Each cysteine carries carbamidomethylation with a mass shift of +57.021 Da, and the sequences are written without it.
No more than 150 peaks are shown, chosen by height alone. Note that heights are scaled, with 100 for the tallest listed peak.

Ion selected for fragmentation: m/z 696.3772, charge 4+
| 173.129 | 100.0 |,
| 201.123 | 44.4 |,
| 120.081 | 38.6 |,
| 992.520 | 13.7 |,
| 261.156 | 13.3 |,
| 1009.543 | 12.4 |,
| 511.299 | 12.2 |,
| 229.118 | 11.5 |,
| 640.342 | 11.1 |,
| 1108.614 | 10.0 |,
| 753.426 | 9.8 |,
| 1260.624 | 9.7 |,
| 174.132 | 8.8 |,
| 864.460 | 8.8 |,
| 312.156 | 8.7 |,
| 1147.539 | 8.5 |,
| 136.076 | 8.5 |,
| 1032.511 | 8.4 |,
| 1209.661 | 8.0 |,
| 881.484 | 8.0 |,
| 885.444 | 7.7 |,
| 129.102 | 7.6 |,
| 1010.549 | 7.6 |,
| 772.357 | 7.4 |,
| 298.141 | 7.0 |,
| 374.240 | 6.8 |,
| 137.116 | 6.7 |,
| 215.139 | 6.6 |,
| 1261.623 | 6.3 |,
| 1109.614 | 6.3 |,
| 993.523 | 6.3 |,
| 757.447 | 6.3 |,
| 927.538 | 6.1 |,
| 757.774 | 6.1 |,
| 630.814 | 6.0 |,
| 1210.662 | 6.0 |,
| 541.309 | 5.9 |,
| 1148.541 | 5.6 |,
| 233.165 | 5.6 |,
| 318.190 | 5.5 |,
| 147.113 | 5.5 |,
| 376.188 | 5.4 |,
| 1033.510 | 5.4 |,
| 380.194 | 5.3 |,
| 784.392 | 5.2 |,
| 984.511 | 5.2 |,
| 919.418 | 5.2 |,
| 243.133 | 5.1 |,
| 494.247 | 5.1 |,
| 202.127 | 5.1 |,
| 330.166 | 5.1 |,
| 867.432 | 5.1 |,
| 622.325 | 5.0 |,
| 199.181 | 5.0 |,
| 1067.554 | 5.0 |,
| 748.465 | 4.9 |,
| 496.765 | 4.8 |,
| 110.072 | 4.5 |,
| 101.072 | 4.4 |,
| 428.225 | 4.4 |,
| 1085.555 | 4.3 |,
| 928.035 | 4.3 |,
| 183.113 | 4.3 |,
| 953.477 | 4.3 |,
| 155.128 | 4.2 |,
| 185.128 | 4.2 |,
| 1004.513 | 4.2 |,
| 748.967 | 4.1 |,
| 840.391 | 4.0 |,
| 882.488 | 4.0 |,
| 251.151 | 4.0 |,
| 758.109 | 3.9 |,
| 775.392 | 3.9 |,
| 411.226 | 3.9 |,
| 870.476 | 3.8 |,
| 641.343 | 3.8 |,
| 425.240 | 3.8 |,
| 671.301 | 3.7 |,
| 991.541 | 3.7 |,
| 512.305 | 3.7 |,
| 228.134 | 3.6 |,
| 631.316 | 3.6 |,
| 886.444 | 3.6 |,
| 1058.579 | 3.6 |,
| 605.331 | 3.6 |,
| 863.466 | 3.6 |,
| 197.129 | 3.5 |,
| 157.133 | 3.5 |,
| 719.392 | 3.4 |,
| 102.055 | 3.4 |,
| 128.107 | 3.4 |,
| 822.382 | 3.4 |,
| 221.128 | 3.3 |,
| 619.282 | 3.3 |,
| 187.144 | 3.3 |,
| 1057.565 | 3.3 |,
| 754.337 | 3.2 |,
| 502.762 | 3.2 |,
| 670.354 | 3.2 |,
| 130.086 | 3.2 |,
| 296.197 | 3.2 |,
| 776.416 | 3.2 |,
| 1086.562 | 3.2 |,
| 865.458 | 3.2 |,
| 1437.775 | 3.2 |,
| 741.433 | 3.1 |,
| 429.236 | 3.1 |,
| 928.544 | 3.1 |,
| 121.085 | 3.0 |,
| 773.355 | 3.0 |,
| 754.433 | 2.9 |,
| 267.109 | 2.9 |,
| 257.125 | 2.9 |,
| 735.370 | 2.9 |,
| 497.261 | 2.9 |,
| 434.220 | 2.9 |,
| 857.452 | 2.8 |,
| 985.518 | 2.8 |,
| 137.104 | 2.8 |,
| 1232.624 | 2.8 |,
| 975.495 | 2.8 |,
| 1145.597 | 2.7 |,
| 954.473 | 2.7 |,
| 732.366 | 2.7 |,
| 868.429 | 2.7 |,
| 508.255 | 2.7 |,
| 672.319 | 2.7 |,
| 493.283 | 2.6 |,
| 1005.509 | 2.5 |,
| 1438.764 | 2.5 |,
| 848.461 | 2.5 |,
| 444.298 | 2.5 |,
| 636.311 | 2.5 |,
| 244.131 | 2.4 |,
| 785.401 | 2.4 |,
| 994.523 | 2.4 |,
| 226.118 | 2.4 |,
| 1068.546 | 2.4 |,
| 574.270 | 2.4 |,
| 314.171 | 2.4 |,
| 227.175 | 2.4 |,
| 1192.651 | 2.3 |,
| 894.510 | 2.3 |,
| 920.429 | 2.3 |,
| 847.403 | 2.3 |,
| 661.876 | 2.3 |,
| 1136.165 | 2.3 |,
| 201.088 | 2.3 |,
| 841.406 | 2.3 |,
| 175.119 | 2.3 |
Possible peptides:
- SLIGVRN[+0.9840]ENTFLDLTVQQIEHLNK [85%]
- SLIGVRNEN[+0.9840]TFLDLTVQQIEHLNK [10%]
Same sequence; the site is what is uncertain.
PTMs: deamidation on N7 | Monoisotopic mass: 2781.4661 Da | Matched intensity: 63% | Bonds covered: 17 of 23 | Protein match: UTP--glucose-1-phosphate uridylyltransferase (UGP2, Q16851) | Location: 128-151 | Species: Homo sapiens | Measured neutral mass: 2781.480 Da
Assigned peaks (best match): 101.072 is imm(Q), 102.055 is imm(E), 110.072 is imm(H), 120.081 is imm(F), 121.085 is imm(F) M+1, 129.102 is y1-H2O, 130.086 is y1-NH3, 147.113 is y1, 173.129 is a2, 174.132 is a2 M+1, 183.113 is b2-H2O, 187.144 is internal LT-CO, 197.129 is internal LT-H2O, 199.181 is internal LI-CO, 201.123 is b2, 202.127 is b2 M+1, 215.139 is internal LT, 227.175 is internal LI, 228.134 is internal VQ, 229.118 is internal LD, 243.133 is internal IE, 244.131 is y2-NH3, 251.151 is internal HL, 257.125 is internal QQ, 261.156 is y2, 267.109 is internal EH, 296.197 is b3-H2O, 312.156 is internal DLT-H2O, 330.166 is internal DLT, 374.240 is y3, 376.188 is internal FLD, 380.194 is internal IEH, 428.225 is internal GVRN[+0.9840], 429.236 is internal DLTV, 496.765 is y8-NH3^2+, 508.255 is internal QIEH, 511.299 is y4, 512.305 is y4 M+1, 605.331 is y10^2+, 622.325 is y5-H2O, 640.342 is y5, 641.343 is y5 M+1, 661.876 is y11^2+, 719.392 is y12^2+, 753.426 is y6, 754.433 is y6 M+1, 863.466 is y7-H2O, 864.460 is y7-NH3, 865.458 is y7-NH3 M+1, 870.476 is b8, 881.484 is y7, 882.488 is y7 M+1, 984.511 is b9, 985.518 is b9 M+1, 991.541 is y8-H2O, 992.520 is y8-NH3, 993.523 is y8-NH3 M+1, 994.523 is y8-NH3 M+2, 1009.543 is y8, 1010.549 is y8 M+1, 1057.565 is a10, 1067.554 is b10-H2O, 1085.555 is b10, 1086.562 is b10 M+1, 1108.614 is y9, 1109.614 is y9 M+1, 1209.661 is y10, 1210.662 is y10 M+1, 1232.624 is b11, 1437.775 is y12

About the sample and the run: Sample: Homo sapiens. Experimental condition: material: breast tumour tissue (FFPE) spiked with super-SILAC mix. enzyme=trypsin. Fragmentation technique: HCD.